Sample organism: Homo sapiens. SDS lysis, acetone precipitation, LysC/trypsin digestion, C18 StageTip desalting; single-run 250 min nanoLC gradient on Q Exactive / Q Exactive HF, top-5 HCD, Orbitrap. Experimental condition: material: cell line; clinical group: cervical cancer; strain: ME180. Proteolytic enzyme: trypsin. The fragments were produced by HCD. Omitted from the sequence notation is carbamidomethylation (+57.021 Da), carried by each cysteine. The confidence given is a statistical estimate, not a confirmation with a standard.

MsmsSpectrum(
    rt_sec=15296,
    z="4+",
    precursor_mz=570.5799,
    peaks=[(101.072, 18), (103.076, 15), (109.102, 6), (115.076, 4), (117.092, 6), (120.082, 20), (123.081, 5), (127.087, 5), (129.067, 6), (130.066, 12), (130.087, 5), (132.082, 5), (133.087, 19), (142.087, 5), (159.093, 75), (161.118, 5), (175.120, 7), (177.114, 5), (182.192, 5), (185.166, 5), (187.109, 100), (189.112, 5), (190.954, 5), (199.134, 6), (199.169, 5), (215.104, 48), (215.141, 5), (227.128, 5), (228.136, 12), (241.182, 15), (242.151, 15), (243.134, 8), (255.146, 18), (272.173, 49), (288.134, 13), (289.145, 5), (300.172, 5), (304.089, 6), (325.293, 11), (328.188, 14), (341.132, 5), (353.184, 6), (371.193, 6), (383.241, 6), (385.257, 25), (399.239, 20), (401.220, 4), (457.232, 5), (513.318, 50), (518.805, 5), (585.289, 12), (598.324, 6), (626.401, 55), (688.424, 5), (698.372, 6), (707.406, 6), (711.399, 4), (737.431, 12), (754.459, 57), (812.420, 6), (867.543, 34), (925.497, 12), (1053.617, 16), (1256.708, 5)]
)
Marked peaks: y1 +R = 175.120 | y2 +P = 272.173 | y3 +I = 385.257 | y4 +Q = 513.318 | y5 +L = 626.401 | y6 +Q = 754.459 | y7 +L = 867.543 | y8 +W = 1053.617 | b2 +DV = 215.104 | b3 +I = 328.188 | b4 +E = 457.232 | b5 +Q = 585.289 | b6 +L = 698.372 | b7 +N = 812.420 | b8 +L = 925.497 | y2-NH3 = 255.146 | y6-NH3 = 737.431 | y8-NH3^2 = 518.805 | a2 = 187.109 | int IE-CO = 215.141 | int LN = 228.136 | int QL = 242.151 | int IE = 243.134 | int TW = 288.134 | int WL = 300.172 | int IEQ-H2O = 353.184 | int IEQ = 371.193 | int TWL = 401.220 | immonium Q = 101.072 | immonium W = 159.093
Suggested sequence: DVIEQLNLVTTWLQLQIPR (firm, 99%)
Chemical formula: C104H171N27O30
Error: +9.6 ppm
Backbone bonds with an ion: 15 of 18
Protein: Proteasome activator complex subunit 1 (PSME1, Q06323)
Protein positions: 123-141
Protein's organism: Homo sapiens
Stretches of unproven order: D1-V2, V9-T11